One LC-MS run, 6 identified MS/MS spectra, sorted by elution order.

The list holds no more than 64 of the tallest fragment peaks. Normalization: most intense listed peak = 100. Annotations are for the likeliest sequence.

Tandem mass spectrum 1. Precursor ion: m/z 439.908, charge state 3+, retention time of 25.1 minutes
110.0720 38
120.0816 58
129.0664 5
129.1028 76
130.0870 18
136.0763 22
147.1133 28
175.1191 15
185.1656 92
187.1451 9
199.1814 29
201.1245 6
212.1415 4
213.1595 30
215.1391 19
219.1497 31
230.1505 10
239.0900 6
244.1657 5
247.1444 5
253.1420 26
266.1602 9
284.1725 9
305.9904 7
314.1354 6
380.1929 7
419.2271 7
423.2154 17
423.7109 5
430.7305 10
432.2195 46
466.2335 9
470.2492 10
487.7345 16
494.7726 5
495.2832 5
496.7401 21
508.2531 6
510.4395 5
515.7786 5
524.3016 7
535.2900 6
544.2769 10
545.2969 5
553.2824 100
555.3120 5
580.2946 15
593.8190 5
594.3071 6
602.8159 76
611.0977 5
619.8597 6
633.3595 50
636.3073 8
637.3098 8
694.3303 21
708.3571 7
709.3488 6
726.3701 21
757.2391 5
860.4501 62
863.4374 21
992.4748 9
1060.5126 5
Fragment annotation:
110.0720: imm. H
129.1028: y1-18
130.0870: y1-17
147.1133: y1
185.1656: a2
213.1595: b2
266.1602: y2-18
284.1725: y2
380.1929: LEH internal
432.2195: y6(2+)
470.2492: y3
487.7345: y7-18(2+)
496.7401: y7(2+)
508.2531: LEHQ internal
544.2769: y8-18(2+)
553.2824: y8(2+)
594.3071: y9-17(2+)
602.8159: y9(2+)
709.3488: y5-17
726.3701: y5
863.4374: y6
992.4748: y7
Possible sequences:
#1 IVLEHQQWHK - 99%

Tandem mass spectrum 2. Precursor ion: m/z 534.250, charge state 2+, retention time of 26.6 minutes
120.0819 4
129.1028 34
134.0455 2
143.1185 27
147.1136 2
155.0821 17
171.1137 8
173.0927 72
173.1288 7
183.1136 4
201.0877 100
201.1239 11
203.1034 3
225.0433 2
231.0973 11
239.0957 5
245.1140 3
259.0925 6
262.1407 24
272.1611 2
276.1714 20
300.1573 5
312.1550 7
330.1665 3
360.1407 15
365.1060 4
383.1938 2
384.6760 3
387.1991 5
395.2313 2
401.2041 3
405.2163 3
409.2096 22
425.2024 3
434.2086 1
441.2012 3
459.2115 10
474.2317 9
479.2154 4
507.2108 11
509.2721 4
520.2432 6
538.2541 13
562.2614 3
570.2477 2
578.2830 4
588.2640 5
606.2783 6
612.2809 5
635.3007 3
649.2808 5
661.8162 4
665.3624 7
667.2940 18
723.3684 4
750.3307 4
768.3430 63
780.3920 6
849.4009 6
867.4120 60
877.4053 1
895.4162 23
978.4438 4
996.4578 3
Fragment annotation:
120.0819: imm. F
134.0455: y1
173.0927: a2
173.1288: VT-28 internal
183.1136: VT-18 internal
201.0877: b2
201.1239: VT internal
203.1034: TE-28 internal
231.0973: TE internal
245.1140: y2-17
259.0925: EE internal
262.1407: y2
272.1611: a3
276.1714: FK internal
300.1573: b3
312.1550: EVT-18 internal
330.1665: EVT internal
360.1407: TEE internal
383.1938: b4-18
384.6760: y6(2+)
401.2041: b4
405.2163: EFK internal
409.2096: y3
425.2024: y7-18(2+)
434.2086: y7(2+)
459.2115: EVTE internal
507.2108: TEEF internal
520.2432: y4-18
538.2541: y4
649.2808: y5-18
667.2940: y5
750.3307: y6-18
768.3430: y6
849.4009: y7-18
867.4120: y7
978.4438: y8-18
996.4578: y8
Possible sequences:
#1 AEVTEEFKD - 99%

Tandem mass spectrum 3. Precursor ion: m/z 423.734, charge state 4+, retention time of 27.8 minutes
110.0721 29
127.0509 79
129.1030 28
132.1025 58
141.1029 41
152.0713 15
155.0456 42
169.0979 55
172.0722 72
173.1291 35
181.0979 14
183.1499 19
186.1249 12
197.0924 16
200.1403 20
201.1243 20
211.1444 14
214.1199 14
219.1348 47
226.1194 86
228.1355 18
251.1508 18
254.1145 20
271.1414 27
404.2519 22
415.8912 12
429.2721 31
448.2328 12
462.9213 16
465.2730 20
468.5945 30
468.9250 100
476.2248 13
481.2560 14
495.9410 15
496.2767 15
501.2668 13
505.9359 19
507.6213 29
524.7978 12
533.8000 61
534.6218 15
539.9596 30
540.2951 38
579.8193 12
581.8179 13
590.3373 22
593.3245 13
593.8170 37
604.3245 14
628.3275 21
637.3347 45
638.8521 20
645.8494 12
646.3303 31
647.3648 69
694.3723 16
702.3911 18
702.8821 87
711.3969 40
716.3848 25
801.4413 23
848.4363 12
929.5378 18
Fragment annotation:
110.0721: imm. H
132.1025: y1
155.0456: b2-17
172.0722: b2
183.1499: PL-28 internal
186.1249: NV-28 internal
200.1403: VQ-28 internal
201.1243: y2-18
211.1444: PL internal
214.1199: NV internal
219.1348: y2
228.1355: VQ internal
251.1508: IH internal
254.1145: b3-17
271.1414: b3
429.2721: y4
465.2730: y8(2+)
501.2668: KEDK internal
507.6213: y13(3+)
524.7978: y9-18(2+)
533.8000: y9(2+)
590.3373: y10(2+)
638.8521: y11-17(2+)
647.3648: y11(2+)
702.3911: y12-18(2+)
702.8821: y12-17(2+)
711.3969: y12(2+)
801.4413: y7
929.5378: y8
Possible sequences:
#1 GNVQNIHKEDKPLSL - 99%

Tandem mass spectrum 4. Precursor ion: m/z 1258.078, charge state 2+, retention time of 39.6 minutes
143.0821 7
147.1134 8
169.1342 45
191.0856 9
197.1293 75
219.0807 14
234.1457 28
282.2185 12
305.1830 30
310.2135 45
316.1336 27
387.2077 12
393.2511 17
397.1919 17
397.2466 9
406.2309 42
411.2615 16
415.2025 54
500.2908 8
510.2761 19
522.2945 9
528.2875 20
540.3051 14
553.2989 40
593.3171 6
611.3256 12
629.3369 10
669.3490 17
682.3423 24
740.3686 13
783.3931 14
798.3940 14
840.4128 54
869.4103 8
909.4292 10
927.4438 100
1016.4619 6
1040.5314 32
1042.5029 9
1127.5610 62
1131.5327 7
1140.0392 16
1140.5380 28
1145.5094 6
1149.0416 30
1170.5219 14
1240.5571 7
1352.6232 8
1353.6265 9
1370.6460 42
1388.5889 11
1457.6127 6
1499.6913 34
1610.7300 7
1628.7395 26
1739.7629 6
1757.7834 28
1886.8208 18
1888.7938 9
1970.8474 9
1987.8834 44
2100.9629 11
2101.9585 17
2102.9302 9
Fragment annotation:
147.1134: y1
169.1342: PV-28 internal
191.0856: a2
197.1293: PV internal
219.0807: b2
234.1457: y2
305.1830: y3
310.2135: PVI internal
316.1336: b3
387.2077: a4
397.1919: b4-18
406.2309: y4
411.2615: PVIT internal
415.2025: b4
500.2908: a5
510.2761: b5-18
528.2875: b5
540.3051: PVITE internal
553.2989: y5
611.3256: b6-18
629.3369: b6
669.3490: PVITEE internal
682.3423: y6
740.3686: b7-18
783.3931: y7
840.4128: y8
869.4103: b8-18
909.4292: y9-18
927.4438: y9
1016.4619: b9
1040.5314: y10
1127.5610: y11
1140.0392: y21-18(2+)
1140.5380: y21-17(2+)
1145.5094: b10
1149.0416: y21(2+)
1353.6265: y13-17
1370.6460: y13
1388.5889: b12
1457.6127: b13-18
1499.6913: y14
1610.7300: y15-18
1628.7395: y15
1739.7629: y16-18
1757.7834: y16
1886.8208: y17
1970.8474: y18-17
1987.8834: y18
2100.9629: y19
2101.9585: y19 iso1
Possible sequences:
#1 SMPVITEEEENESLSGTEFTASK - 99%

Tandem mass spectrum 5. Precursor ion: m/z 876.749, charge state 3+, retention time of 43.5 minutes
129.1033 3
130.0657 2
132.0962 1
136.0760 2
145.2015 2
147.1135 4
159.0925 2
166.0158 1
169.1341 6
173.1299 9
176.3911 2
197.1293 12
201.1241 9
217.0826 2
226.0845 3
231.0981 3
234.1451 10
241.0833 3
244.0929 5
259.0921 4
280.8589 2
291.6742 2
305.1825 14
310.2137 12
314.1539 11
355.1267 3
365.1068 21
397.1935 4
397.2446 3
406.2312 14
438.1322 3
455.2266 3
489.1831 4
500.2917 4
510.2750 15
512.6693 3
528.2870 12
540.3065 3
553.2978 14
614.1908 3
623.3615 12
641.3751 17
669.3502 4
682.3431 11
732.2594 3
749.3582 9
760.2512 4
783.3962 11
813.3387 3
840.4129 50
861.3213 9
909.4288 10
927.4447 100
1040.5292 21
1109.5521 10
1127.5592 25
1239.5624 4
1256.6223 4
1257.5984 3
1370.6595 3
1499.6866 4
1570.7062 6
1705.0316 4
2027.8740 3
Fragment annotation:
129.1033: y1-18
147.1135: y1
169.1341: PV-28 internal
173.1299: a2
197.1293: PV internal
201.1241: b2
217.0826: ES internal
226.0845: EN-18 internal
231.0981: TE internal
234.1451: y2
241.0833: EE-18 internal
244.0929: EN internal
259.0921: EE internal
305.1825: y3
310.2137: PVI internal
314.1539: b3-18
406.2312: y4
455.2266: y9-18(2+)
489.1831: TEEE internal
500.2917: a5
510.2750: b5-18
528.2870: b5
540.3065: PVITE internal
553.2978: y5
623.3615: b6-18
641.3751: b6
669.3502: PVITEE internal
682.3431: y6
783.3962: y7
840.4129: y8
909.4288: y9-18
927.4447: y9
1040.5292: y10
1109.5521: y11-18
1127.5592: y11
1370.6595: y13
1499.6866: y14
1570.7062: b14-18
Possible sequences:
#1 LSMPVITEEEENESLSGTEFTASK - 99%

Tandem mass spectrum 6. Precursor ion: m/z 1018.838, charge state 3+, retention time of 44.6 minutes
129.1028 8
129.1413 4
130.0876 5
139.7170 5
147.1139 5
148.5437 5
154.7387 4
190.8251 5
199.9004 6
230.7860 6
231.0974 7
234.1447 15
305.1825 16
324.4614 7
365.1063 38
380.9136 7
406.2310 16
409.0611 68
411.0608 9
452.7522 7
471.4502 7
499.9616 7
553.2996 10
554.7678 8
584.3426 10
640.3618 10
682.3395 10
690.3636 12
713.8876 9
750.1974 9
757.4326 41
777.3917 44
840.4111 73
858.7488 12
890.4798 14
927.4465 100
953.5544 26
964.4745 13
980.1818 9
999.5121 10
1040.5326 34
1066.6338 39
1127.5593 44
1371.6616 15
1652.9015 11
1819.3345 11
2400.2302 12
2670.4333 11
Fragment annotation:
129.1028: y1-18
130.0876: y1-17
147.1139: y1
231.0974: TE internal
234.1447: y2
305.1825: y3
406.2310: y4
553.2996: y5
584.3426: b11(2+)
640.3618: b12-17(2+)
682.3395: y6
757.4326: b7
840.4111: y8
927.4465: y9
953.5544: b9
1040.5326: y10
1066.6338: b10
1127.5593: y11
Possible sequences:
#1 KPLSLSMPVITEEEENESLSGTEFTASK at M+1 - 85%
#2 another sequence or form - 15%

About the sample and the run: The origin of the sample is Homo sapiens. Acquired with HCD fragmentation.